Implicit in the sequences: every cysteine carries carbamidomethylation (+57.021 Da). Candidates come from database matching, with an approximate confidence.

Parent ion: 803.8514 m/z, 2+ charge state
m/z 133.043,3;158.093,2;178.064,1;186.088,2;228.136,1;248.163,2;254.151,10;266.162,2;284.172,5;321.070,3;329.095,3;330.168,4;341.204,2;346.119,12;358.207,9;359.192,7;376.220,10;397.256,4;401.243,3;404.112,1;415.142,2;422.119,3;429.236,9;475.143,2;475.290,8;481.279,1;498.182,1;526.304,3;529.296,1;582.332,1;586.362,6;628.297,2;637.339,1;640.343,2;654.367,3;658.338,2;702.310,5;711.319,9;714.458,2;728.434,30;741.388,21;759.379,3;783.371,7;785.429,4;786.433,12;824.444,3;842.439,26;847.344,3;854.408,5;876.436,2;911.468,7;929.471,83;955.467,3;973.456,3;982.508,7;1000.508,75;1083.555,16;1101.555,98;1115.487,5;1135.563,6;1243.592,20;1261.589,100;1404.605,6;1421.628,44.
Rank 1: NACCTASTSQELHK
ID confidence: very high
Alternative assignments: n/a
Modified residues: only the fixed ones
Formula: C62H103N21O25S2
Mass error: +0.4 ppm
Neutral mass: 1605.688 Da
Identified fragments: 133.04 imm. C(cam), 158.09 a2, 186.09 b2, 266.16 y2-H2O, 284.17 y2, 321.07 internal CC, 329.10 b3-NH3, 346.12 b3, 397.26 y3, 422.12 internal CCT, 526.30 y4, 637.34 y5-NH3, 654.37 y5, 702.31 y12-H2O²⁺, 711.32 y12²⁺, 741.39 y6, 842.44 y7, 911.47 y8-H2O, 929.47 y8, 982.51 y9-H2O, 1000.51 y9, 1083.56 y10-H2O, 1101.56 y10, 1243.59 y11-H2O, 1261.59 y11, 1404.61 y12-NH3, 1421.63 y12

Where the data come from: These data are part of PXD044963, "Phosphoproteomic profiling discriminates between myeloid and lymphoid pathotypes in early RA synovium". The biological source of the sample is Homo sapiens. Sample details: material: synovial tissue biopsy; clinical group: rheumatoid arthritis, lymphoid pathotype; treatment: none (treatment-naive); extract: total proteome. The protease used was trypsin. The experiment used Q Exactive as its mass spectrometer.